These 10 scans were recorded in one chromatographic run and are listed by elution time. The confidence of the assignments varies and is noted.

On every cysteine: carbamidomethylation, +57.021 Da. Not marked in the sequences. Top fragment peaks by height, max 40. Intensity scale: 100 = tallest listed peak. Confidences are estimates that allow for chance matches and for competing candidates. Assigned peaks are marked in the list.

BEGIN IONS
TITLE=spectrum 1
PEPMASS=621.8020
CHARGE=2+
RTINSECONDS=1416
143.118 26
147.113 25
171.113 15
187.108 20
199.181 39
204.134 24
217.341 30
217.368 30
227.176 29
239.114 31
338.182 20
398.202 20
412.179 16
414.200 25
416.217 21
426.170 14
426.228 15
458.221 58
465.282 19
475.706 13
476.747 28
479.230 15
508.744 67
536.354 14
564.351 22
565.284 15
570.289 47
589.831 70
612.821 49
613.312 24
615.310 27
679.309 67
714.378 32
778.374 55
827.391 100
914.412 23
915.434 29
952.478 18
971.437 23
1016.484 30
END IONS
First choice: no reliable match

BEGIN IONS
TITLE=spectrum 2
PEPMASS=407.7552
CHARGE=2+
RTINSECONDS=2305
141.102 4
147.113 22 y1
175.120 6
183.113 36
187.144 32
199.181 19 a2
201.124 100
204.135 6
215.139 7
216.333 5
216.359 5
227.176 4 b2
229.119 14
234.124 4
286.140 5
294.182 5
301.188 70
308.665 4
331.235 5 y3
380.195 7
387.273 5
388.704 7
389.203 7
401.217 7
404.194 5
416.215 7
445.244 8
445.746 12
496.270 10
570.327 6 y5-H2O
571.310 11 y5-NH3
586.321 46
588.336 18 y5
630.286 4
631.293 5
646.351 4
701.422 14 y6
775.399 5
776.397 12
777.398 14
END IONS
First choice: LLQEALK
Certainty: 0.15
Also possible: LLQEAIK, 0.15; LLEQALK, 0.10; something else, 0.60

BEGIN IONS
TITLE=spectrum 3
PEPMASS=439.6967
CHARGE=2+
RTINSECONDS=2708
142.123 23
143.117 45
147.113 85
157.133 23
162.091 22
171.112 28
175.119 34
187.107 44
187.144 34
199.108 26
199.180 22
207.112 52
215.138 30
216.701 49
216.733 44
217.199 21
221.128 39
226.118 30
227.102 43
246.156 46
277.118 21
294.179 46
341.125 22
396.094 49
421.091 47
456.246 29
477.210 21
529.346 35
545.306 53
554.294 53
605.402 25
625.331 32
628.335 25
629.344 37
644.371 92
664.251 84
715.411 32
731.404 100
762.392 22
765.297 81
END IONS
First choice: no reliable match

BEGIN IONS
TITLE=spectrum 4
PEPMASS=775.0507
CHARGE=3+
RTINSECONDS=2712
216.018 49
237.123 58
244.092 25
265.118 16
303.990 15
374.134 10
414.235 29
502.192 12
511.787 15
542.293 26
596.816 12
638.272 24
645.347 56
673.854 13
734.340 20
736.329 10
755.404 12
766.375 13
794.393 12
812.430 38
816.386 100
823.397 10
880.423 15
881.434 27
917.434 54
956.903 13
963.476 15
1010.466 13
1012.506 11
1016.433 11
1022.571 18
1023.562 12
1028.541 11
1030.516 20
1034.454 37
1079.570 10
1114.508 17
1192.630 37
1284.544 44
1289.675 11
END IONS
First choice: no confident match

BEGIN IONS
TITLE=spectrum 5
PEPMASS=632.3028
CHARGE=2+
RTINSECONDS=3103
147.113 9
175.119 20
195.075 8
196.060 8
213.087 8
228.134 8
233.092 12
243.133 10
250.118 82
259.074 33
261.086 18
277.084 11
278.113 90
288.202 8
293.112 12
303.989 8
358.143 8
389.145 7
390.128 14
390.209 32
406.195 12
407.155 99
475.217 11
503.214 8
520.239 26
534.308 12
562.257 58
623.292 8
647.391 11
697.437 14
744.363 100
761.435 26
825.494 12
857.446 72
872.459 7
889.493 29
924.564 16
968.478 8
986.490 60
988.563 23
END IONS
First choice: no confident match
Part of the spectrum fits: EM(ox)VQNLM(ox)VLR (2+, m/z 632.82): y1 175.119, b2 277.084, y2 288.202, y4 534.308, y5 647.391, y6 761.435, y7 889.493, y8 988.563

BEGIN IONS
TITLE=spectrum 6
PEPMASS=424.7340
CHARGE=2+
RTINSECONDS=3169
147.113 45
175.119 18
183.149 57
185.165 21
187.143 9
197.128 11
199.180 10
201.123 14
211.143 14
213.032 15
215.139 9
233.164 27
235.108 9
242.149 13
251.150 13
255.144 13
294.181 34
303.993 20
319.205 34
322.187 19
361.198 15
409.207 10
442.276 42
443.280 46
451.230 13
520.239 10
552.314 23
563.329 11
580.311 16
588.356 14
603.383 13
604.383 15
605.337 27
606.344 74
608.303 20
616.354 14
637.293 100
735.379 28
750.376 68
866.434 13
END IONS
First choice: unassigned

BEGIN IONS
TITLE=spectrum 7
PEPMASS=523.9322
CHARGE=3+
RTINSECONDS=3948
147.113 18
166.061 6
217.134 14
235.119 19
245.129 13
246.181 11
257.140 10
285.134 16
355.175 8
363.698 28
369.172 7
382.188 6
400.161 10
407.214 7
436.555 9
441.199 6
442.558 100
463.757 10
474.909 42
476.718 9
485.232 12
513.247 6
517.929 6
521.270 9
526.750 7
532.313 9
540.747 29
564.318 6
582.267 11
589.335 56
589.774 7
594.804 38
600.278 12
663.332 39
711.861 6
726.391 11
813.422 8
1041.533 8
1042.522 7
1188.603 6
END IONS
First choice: no peptide assigned

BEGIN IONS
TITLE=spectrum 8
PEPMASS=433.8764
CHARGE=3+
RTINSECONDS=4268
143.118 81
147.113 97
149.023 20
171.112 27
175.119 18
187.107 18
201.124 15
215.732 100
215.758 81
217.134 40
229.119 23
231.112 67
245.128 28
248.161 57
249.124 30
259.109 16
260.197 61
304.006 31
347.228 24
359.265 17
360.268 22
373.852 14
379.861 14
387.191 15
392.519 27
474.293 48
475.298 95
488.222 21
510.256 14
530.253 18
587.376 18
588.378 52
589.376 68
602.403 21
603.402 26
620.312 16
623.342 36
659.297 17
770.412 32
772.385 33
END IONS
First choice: none found

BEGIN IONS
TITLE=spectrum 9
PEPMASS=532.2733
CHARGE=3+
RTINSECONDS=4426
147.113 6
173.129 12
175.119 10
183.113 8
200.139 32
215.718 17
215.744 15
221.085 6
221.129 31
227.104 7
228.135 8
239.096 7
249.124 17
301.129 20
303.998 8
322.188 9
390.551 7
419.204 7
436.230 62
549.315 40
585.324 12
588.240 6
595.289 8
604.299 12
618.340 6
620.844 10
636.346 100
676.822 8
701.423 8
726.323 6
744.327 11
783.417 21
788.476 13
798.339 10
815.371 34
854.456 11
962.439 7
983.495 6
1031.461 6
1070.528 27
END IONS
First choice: none found
Part of the spectrum fits: NLYHSEAFSINFR (3+, m/z 533.26): y1 175.119, b2 228.135, y2 322.188, y3 436.230, y4 549.315, y5 636.346, b6 744.327, y6 783.417, b7 815.371, y7 854.456, b8 962.439, y8 983.495, y9 1070.528

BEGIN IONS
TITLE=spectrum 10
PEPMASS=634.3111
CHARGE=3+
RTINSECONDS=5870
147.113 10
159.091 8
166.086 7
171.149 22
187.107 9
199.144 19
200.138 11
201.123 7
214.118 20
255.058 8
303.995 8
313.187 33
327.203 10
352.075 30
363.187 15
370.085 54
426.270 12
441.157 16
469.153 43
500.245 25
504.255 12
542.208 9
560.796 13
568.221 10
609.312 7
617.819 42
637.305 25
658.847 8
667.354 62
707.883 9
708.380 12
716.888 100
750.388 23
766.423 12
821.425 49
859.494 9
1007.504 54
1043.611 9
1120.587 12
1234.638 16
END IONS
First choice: unknown

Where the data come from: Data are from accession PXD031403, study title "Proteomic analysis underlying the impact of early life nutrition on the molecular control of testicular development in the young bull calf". Sample organism: Bos taurus. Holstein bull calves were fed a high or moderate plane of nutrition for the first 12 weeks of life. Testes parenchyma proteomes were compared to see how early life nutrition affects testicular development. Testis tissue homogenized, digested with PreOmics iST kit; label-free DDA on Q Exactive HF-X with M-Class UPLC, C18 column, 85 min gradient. Experimental condition: material: testes parenchyma. The peptides result from digestion with trypsin. Fragmentation type: HCD.